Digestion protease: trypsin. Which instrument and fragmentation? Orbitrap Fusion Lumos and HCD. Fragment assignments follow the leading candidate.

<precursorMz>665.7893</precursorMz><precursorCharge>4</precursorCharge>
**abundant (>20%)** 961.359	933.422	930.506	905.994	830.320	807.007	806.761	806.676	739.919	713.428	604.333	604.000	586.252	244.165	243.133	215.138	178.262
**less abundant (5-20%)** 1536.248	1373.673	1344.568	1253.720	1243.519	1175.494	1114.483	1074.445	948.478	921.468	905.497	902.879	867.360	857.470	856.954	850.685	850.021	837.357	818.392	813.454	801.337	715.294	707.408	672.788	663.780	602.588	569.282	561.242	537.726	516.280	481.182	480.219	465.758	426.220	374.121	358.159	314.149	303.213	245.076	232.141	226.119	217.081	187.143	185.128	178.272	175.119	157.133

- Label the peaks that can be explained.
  [(175.119, "y1"), (232.141, "y2"), (426.220, "y4"), (586.252, "y5"), (715.294, "y6"), (830.320, "y7"), (961.359, "y8"), (481.182, "y8++"), (1074.445, "y9"), (537.726, "y9++"), (1175.494, "y10"), (806.676, "y20+++"), (243.133, "b2"), (358.159, "b3"), (1243.519, "b21++"), (215.138, "a2"), (374.121, "int EDE"), (807.007, "y20+++ isotope")]

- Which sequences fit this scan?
  LEDEEQLAHQYETIMDEC(cam)GHGR
Confidence: very high
Not ruled out: none found

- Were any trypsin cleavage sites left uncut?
  Missed sites: 0.

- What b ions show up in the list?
  b2, b3 and b21.

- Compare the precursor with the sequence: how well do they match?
  The deviation from the calculated m/z of 665.7892 is +0.1 ppm.